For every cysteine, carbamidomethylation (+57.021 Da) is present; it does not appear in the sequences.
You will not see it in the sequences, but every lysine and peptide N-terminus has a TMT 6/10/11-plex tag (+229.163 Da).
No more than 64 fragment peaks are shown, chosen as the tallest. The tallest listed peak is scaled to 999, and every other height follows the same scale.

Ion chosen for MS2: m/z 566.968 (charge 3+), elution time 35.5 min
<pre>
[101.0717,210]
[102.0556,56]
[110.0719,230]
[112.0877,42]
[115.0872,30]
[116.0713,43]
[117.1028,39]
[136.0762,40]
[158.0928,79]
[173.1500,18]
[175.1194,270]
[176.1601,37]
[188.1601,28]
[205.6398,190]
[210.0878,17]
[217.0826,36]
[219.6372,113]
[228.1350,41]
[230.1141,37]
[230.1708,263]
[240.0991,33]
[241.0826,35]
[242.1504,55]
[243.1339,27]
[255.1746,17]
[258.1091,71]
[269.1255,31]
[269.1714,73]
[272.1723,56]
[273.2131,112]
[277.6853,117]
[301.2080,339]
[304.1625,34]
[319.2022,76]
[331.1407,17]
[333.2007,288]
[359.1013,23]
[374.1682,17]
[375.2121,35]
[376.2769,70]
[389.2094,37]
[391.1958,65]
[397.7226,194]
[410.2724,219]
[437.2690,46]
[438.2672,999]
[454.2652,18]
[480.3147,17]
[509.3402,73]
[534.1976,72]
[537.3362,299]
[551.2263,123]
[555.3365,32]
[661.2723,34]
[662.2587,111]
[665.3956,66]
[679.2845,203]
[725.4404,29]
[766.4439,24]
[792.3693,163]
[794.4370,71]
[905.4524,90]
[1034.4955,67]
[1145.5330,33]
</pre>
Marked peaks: [(101.0717, "Q immonium"), (102.0556, "E immonium"), (110.0719, "H immonium"), (112.0877, "R-NH3 immonium"), (158.0928, "y1-NH3"), (175.1194, "y1"), (217.0826, "internal SE"), (219.6372, "b2^2"), (228.1350, "internal VQ"), (230.1141, "internal QE-CO"), (230.1708, "intact tag"), (240.0991, "internal QE-H2O"), (242.1504, "internal LQ"), (243.1339, "internal EL"), (258.1091, "internal QE"), (269.1714, "b3^2"), (273.2131, "a1"), (301.2080, "b1"), (304.1625, "y2"), (331.1407, "y5-H2O^2"), (333.2007, "b4^2"), (374.1682, "y3-NH3"), (389.2094, "b5-NH3^2"), (391.1958, "y3"), (397.7226, "b5^2"), (410.2724, "a2"), (438.2672, "b2"), (454.2652, "b6^2"), (509.3402, "a3"), (534.1976, "y4-NH3"), (537.3362, "b3"), (551.2263, "y4"), (661.2723, "y5-H2O"), (662.2587, "y5-NH3"), (665.3956, "b4"), (679.2845, "y5"), (766.4439, "a5"), (792.3693, "y6"), (794.4370, "b5"), (905.4524, "y7"), (1034.4955, "y8"), (1145.5330, "y9-NH3")]
Peptide call: AHVQELLQCSER
Confidence: 99%
Alternatives: n/a
Chemical formula: C68[13C]4H120N21[15N]O23S
Calculated monoisotopic mass: 1697.8722 Da
Bond coverage: 11 of 11
Protein match: FYVE and coiled-coil domain-containing protein 1 (Fyco1, Q8VDC1)
Protein positions: 799-810
Organism: Mus musculus
Order not fixed by the main ion series: none

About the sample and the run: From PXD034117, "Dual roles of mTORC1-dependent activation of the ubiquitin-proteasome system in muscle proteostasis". Source organism: Mus musculus. Conditions of this sample: material: skeletal muscle. For digestion, trypsin was used. Measurements were performed with Q Exactive HF as the instrument.